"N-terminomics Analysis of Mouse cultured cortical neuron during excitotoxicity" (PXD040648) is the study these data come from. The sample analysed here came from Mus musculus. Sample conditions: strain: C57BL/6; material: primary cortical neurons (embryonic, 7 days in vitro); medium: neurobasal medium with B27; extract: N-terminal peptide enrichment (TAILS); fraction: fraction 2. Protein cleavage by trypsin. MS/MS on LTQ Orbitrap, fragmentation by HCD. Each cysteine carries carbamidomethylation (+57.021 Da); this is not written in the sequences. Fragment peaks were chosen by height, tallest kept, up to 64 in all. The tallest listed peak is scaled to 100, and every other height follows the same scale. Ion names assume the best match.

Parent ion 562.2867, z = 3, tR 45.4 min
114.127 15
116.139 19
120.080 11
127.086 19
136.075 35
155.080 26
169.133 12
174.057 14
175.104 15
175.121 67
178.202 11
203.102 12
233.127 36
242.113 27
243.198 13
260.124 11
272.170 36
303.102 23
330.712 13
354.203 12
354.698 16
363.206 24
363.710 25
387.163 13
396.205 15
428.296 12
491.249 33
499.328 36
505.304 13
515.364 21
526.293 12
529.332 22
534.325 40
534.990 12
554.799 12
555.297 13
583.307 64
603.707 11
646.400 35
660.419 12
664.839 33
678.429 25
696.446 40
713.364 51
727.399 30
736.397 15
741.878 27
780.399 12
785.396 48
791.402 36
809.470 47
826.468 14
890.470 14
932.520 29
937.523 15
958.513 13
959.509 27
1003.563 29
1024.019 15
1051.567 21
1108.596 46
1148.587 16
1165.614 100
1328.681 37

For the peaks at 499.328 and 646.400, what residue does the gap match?
That is a gap of 147.072, so it matches phenylalanine (F) (residue mass 147.068).

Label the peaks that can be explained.
immonium F 120.08
int GP-CO 127.09
immonium Y 136.08
int GP 155.08
a2 175.10
y1 175.12
b2 203.10
b3-H2O 242.11
b3 260.12
y2 272.17
y3 428.30
y4 499.33
y9++ 526.29
y10++ 554.80
y10++ isotope 555.30
y11++ 583.31
y5 646.40
y12++ 664.84
y13++ 713.36
y14++ 741.88
y15++ 785.40
y6 809.47
y7 937.52
y9 1051.57
y10 1108.60
y11-NH3 1148.59
y11 1165.61
y12 1328.68

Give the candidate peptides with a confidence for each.
(me2)-SSGPYGGGGQYFAK(me2)PR (prob. 0.90)